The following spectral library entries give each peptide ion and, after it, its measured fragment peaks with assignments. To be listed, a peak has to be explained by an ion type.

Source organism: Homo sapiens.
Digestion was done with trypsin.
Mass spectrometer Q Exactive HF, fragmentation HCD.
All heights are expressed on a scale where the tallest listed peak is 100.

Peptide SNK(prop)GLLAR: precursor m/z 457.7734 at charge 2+
86.097 55 Imm-L/I
174.088 5 a2
175.119 28 y1
185.056 9 b2-NH3
199.181 33 int(LL-CO)
202.083 18 b2
227.176 6 int(LL)
242.150 8 int(K(prop)G)
246.156 21 y2
299.172 5 int(NK(prop))
355.235 5 int(K(prop)GL)
357.236 21 y6^2+
359.241 32 y3
369.177 10 b3-NH3
386.204 20 b3
414.260 4 y7^2+
426.199 12 b4-NH3
449.261 8 precursor-NH3^2+
472.325 17 y4
529.346 100 y5
713.468 39 y6
Confidence in the match: fairly confident, 90%

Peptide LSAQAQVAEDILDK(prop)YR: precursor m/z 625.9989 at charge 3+
136.076 56 Imm-Y
175.120 62 y1
201.124 29 b2
338.183 27 y2
522.310 37 y3
637.330 97 y4
698.389 29 b7
750.414 100 y5
761.405 22 b14-NH3^2+
863.498 33 y6
978.515 41 y7
1107.570 24 y8
Confidence in the match: fairly confident, 90%

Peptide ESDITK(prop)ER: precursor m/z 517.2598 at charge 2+
84.045 5 Imm-E-H2O
86.097 57 Imm-L/I
88.040 14 Imm-D
102.055 10 a1
175.119 17 y1
189.086 7 a2
199.071 8 b2-H2O
295.168 4 y4^2+
304.160 13 y2
314.097 11 b3-H2O
332.108 8 b3
488.281 27 y3
528.228 4 b5-H2O
571.318 4 y4-H2O
589.328 100 y4
702.410 19 y5
817.440 19 y6
904.477 5 y7
Confidence in the match: fairly confident, 90%